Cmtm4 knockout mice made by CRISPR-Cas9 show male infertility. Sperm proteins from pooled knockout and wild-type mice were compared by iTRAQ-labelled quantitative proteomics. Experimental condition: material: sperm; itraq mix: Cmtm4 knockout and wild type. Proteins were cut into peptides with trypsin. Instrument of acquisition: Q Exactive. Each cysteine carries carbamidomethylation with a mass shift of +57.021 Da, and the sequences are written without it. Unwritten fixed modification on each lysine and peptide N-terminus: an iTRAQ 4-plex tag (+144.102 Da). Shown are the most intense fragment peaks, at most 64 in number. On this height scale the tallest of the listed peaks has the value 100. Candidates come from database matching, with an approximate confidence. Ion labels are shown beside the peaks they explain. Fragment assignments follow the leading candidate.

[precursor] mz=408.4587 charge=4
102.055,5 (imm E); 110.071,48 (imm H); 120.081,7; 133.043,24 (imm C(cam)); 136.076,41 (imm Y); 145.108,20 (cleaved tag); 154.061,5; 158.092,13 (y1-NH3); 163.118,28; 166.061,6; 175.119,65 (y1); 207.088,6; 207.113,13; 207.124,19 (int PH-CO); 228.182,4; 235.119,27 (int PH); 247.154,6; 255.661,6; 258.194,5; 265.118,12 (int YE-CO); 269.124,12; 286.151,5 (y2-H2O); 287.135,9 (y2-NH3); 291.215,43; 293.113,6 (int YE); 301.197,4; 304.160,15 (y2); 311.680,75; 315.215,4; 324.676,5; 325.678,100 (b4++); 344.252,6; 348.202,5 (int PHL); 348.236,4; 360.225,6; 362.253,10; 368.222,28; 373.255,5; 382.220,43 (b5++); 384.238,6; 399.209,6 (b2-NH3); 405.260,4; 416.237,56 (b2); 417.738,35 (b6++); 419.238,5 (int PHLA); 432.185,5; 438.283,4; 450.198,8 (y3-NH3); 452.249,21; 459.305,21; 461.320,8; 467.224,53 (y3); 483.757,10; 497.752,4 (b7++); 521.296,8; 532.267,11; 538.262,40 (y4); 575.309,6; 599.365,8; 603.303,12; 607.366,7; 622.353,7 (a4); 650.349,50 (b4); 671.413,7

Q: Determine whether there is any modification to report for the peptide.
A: No, none.

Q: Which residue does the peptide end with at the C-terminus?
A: It is arginine (R).

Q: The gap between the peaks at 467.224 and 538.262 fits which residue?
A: The residue mass of alanine (A) is 71.037, which matches the gap of 71.038.

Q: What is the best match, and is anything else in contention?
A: RDPHLACVAYER - high, 90%